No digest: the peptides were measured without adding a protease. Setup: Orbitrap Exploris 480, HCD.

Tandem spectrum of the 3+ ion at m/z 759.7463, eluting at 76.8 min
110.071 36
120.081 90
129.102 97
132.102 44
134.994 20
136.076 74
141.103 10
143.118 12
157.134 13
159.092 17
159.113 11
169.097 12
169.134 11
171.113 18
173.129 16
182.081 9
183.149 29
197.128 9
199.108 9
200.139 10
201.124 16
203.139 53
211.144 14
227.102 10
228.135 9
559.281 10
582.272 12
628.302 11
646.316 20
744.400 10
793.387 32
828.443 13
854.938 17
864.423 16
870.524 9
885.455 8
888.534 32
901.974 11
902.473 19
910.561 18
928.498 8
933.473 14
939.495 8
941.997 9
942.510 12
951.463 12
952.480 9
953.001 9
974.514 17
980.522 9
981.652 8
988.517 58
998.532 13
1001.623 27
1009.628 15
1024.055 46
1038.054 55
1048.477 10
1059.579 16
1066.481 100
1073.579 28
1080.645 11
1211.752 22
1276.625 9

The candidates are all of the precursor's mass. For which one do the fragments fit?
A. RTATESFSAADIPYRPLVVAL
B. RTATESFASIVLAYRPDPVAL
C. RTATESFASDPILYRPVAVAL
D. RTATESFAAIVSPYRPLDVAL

The answer is C.

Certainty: near certain
Annotation:
* 120.081 = immonium F
* 132.102 = y1
* 136.076 = immonium Y
* 143.118 = VA-28 internal
* 169.134 = PV-28 internal
* 171.113 = VA internal
* 183.149 = PI-28 internal
* 197.128 = PV internal
* 203.139 = y2
* 211.144 = PI internal
* 559.281 = b5
* 582.272 = b11^2
* 628.302 = b6-18
* 646.316 = b6
* 793.387 = b7
* 854.938 = b15^2
* 864.423 = b8
* 888.534 = y8
* 951.463 = b9
* 953.001 = b17^2
* 988.517 = b18^2
* 1001.623 = y9
* 1038.054 = b19^2
* 1048.477 = b10-18
* 1066.481 = b10
* 1073.579 = b20^2
* 1211.752 = y11
* 1276.625 = b12